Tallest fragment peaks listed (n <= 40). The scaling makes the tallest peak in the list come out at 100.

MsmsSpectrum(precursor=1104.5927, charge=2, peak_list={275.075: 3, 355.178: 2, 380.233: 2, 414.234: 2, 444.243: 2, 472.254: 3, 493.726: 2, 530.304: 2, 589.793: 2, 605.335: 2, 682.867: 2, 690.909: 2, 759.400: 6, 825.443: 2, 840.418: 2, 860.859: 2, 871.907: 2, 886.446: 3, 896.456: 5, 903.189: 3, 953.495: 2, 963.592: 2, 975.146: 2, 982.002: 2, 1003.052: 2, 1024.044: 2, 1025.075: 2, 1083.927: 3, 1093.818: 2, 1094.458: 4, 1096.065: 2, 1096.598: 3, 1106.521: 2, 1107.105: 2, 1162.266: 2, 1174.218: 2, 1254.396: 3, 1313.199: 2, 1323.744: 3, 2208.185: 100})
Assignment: LEGSGLESIISIIHSSLAEPR
Reliability: leaning
Next best: none close
Measured neutral mass: 2207.171 Da
Annotation:
y4 472.254
y11²⁺ 605.335
y7 759.400
b9 886.446
y8 896.456
parent-NH3²⁺ 1096.065
parent 2208.185

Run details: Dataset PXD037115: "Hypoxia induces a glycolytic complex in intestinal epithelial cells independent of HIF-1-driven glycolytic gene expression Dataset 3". Taxonomy: Homo sapiens. Sample conditions: strain: Caco-2; material: cells. Protease for the digest: trypsin. Instrument: Q Exactive. Processing: isotope clusters collapsed and converted to charge 1; other peaks left as measured.